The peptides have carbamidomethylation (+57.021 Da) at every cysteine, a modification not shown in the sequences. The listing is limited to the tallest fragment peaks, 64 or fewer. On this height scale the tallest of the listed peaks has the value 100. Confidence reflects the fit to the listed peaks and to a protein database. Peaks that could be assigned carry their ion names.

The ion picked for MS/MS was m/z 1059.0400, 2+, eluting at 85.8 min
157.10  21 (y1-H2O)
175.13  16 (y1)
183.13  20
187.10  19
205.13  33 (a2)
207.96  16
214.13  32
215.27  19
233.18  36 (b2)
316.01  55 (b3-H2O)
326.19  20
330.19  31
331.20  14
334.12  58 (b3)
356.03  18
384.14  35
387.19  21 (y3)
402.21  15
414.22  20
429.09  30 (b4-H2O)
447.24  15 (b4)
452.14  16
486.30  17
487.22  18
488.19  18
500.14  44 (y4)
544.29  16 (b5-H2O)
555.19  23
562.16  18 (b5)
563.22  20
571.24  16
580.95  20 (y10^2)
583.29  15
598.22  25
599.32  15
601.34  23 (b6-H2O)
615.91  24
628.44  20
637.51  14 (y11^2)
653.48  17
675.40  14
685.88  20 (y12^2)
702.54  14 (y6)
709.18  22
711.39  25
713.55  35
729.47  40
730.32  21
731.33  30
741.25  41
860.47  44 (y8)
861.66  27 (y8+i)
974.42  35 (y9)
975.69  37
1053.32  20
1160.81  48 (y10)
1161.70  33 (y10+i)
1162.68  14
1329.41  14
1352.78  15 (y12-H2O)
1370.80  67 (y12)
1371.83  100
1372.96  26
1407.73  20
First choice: TMTIDGQPIWNGTSDLIVR (prob. 0.99)
Formula: C92H149N25O30S
Precursor error: +1.5 ppm
Intensity explained: 43%
Cleavages seen: 13 of 18
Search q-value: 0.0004
Stretches of unproven order: T1-M2, G6-Q7, G12-T13, S14-D15, I17-V18

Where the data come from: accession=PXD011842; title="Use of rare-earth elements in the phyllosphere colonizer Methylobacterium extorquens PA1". Organism(s): Methylorubrum extorquens PA1. Peptides were produced with trypsin as the protease. MS instrument: Orbitrap Fusion | fragmentation: HCD. Fragments were measured at unit resolution, so match them within 0.5 m/z.